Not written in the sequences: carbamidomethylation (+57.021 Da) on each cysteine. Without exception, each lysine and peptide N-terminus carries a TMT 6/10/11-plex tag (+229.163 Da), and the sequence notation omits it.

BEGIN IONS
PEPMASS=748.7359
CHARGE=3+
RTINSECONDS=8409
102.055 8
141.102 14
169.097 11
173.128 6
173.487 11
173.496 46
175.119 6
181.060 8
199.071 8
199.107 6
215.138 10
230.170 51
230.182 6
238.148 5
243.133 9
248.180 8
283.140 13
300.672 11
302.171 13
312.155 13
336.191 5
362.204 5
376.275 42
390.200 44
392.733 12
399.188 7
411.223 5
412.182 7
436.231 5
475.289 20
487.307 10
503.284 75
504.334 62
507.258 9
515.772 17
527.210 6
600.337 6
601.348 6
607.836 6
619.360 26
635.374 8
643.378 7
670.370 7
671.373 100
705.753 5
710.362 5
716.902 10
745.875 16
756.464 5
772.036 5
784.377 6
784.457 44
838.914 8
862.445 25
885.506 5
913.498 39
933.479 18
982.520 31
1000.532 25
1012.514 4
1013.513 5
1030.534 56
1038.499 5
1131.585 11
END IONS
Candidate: CIPALESITPANEDQK
Match probability: 0.99
PTMs: only the fixed ones
Monoisotopic mass: 2243.1873 Da
Mass error: -0.6 ppm
Intensity explained: 78%
Bonds covered: 14 of 15
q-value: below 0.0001
Neutral mass: 2243.186 Da
Order not shown by the fragments: N12-E13
Marked peaks:
b4: 671.373
b2: 503.284
y2: 504.334
y7: 1030.534
intact tag: 230.170
b5: 784.457
b1: 390.200
y1: 376.275
b6: 913.498
b7-H2O: 982.520
y3: 619.360
y5: 862.445
b7: 1000.532
a2: 475.289
y6: 933.479
y7++: 515.772
internal-PA-CO: 141.102
internal-PAN: 283.140
internal-SIT: 302.171
internal-PA: 169.097
y8: 1131.585
internal-IT: 215.138
y2-NH3: 487.307
y7-NH3++: 507.258
internal-LE: 243.133
imm(E): 102.055
internal-PANE: 412.182
a4: 643.378
internal-TP: 199.107
y3-H2O: 601.348
b3: 600.337
internal-PANED: 527.210
a6: 885.506
a1: 362.204
a5: 756.464
y7-NH3: 1013.513
internal-PALE: 411.223

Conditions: Source organism: Sus scrofa domesticus. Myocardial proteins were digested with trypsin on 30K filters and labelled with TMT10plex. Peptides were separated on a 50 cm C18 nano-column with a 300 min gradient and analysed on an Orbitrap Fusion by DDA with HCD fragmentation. Experimental condition: strain: Large White; material: myocardial tissue. The peptides come from proteins digested with trypsin. The peptide ions were fragmented by HCD; the mass spectrometer was Orbitrap Fusion.